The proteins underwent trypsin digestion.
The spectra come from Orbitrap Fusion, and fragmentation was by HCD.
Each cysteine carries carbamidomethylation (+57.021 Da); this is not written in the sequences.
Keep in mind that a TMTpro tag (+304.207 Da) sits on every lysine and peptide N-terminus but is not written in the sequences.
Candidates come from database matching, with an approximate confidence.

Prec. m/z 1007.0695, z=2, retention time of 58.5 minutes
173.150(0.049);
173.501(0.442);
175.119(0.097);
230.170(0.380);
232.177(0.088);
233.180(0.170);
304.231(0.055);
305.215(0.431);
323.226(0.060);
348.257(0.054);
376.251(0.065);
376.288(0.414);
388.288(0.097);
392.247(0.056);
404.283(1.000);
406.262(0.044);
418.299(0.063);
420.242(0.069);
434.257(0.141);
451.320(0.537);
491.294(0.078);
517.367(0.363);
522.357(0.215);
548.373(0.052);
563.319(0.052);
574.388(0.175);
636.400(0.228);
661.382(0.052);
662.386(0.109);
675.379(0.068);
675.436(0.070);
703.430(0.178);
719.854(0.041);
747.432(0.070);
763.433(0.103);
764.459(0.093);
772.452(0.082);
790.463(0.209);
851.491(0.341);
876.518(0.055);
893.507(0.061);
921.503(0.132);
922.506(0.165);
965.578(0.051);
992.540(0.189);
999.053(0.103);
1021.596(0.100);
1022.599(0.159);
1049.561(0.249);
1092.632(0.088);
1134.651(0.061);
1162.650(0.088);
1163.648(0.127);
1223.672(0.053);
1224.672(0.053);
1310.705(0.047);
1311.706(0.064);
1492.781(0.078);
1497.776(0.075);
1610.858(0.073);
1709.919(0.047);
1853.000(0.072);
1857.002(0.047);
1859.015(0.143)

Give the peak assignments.
mz,ion
451.320,y1
522.357,y2
636.400,y3
764.459,y4
851.491,y5
1021.596,y7
1092.632,y8
1223.672,y9
1310.705,y10
404.283,b1
517.367,b2
574.388,b3
703.430,b4
790.463,b5
921.503,b6
992.540,b7
1049.561,b8
1162.650,b9
747.432,y4-NH3
772.452,b5-H2O
376.288,a1
675.436,a4
893.507,a6
1134.651,a9
305.215,whole tag
1163.648,b9 M+1
1224.672,y9 M+1
1311.706,y10 M+1

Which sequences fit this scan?
VLGESMAGISQNAK
Confidence in the match: very strong, 99%

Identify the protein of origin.
Talin 2 (Tln2, D3ZA84), residues 1406 to 1419; number of other genes with the same peptide: 1.

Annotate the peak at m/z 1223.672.
That peak, m/z 1223.672, is y9: the last 9 residues (MAGISQNAK), charge 1+.

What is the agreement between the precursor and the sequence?
The calculated value is m/z 1007.0684, and the resulting error is +1.1 ppm.